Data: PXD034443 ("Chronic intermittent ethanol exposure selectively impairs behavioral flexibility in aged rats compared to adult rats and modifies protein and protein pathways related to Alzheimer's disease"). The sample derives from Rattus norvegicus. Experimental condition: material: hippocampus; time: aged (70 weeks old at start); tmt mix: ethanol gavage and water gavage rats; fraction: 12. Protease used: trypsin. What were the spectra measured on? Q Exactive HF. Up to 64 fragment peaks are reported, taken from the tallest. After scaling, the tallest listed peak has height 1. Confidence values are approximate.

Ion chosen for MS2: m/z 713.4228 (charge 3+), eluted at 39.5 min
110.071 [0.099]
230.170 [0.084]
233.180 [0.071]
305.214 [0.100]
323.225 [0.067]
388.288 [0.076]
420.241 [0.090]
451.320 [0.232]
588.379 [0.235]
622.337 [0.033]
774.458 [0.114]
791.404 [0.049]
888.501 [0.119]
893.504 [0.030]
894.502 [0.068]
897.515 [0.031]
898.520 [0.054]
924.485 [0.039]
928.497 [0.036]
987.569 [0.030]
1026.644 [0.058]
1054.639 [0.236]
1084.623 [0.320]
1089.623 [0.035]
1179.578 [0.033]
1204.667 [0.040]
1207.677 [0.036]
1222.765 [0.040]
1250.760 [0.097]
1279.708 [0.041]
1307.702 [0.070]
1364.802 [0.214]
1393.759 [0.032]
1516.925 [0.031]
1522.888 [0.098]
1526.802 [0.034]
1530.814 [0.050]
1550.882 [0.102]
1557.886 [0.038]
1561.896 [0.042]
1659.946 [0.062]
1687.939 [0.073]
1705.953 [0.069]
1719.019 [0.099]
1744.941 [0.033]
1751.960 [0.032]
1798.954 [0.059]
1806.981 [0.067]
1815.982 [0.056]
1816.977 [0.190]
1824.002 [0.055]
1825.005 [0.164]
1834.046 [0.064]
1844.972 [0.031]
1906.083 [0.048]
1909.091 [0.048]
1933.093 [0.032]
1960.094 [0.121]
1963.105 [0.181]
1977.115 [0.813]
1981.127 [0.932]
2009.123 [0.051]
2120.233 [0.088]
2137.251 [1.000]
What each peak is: 451.320 y1 | 588.379 y2 | 774.458 y3 | 888.501 y4 | 987.569 y5 | 1084.623 y6 | 1516.925 y7 | 1719.019 y9 | 420.241 b1 | 622.337 b3 | 1054.639 b4 | 1250.760 b6 | 1364.802 b7 | 1550.882 b8 | 1687.939 b9 | 1026.644 a4 | 1222.765 a6 | 1522.888 a8 | 1659.946 a9 | 110.071 imm. H | 305.214 intact tag
Call: [+304.2071]-DTTK[+304.2071]PVNWHK[+304.2071]
Reliability: almost certain
Chemical formula: C79[13C]21H159N19[15N]6O25; Precursor mass error: +0.0 ppm; Bonds covered: 8 of 9; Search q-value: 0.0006; Protein match: Cell cycle control protein 50A (Tmem30a, Q6AY41)